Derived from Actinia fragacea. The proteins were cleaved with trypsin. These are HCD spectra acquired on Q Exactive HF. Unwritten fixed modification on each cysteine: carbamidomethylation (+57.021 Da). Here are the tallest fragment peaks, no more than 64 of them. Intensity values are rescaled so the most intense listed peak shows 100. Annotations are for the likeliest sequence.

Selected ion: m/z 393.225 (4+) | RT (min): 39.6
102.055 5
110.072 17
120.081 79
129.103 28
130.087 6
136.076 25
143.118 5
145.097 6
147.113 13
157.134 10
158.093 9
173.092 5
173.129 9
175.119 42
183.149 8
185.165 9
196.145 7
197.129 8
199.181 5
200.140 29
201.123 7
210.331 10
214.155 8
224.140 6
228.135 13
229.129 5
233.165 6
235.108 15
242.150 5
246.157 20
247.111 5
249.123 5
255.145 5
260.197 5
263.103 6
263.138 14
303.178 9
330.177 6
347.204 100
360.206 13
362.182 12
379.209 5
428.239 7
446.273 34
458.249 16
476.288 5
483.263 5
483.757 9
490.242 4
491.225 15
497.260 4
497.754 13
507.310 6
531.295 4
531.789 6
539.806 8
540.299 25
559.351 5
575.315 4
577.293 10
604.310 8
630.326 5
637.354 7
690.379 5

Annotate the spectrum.
175.119,y(1) +R
246.157,y(2) +A
347.204,y(3) +T
446.273,y(4) +V
559.351,y(5) +L
242.150,b(2) +QI
379.209,b(3) +H
158.093,y(1)-NH3
229.129,y(2)-NH3
330.177,y(3)-NH3
224.140,b(2)-H2O
362.182,b(3)-NH3
490.242,b(4)-H2O
491.225,b(4)-NH3
604.310,b(5)-NH3
497.260,b(8)-H2O++
497.754,b(8)-NH3++
214.155,a(2)
145.097,int. TA-CO
173.092,int. TA
173.129,int. VT-CO
201.123,int. VT
235.108,int. DF-CO
263.103,int. DF
102.055,Imm-E
110.072,Imm-H
120.081,Imm-F

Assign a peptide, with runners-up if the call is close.
QIHEIKDFLVTAR (0.99)

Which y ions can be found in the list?
y1, y2, y3, y4 and y5.